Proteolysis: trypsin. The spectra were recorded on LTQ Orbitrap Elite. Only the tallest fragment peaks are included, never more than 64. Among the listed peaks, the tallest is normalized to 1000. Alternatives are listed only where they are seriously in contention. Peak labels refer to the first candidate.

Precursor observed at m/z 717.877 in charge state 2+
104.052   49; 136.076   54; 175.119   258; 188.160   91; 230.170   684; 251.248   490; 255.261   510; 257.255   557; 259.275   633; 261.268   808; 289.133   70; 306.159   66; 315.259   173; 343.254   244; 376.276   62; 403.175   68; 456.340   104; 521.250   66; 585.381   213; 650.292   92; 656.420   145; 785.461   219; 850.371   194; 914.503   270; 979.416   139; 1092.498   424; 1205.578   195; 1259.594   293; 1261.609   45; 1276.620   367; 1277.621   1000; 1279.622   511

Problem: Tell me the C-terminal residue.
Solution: Arginine (R).

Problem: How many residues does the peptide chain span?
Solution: It has 10 residues.

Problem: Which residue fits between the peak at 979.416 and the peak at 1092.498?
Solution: The step is 113.082; leucine or isoleucine (L/I) has residue mass 113.084 and matches it.

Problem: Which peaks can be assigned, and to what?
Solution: 104.052 (immonium M); 175.119 (y1); 230.170 (whole tag); 289.133 (y2-NH3); 306.159 (y2); 315.259 (a1); 343.254 (b1); 403.175 (y3-NH3); 456.340 (b2); 521.250 (y4); 585.381 (b3); 650.292 (y5); 656.420 (b4); 785.461 (b5); 850.371 (y7); 914.503 (b6); 979.416 (y8); 1092.498 (y9)

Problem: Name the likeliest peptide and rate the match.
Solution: (+229.16)-LLEAEETNMR 99%

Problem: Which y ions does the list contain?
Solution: y1, y2, y4, y5, y7, y8 and y9.

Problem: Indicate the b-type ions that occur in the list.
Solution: b1, b2, b3, b4, b5 and b6.

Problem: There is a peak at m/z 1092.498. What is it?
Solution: m/z 1092.498 is y9: the last 9 residues (LEAEETNMR), charge 1+.

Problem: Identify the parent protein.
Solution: Uncharacterized protein (MGAL_10B077567, A0A8B6HIW0), residues 426 to 435; it is shared, with other genes numbering 1.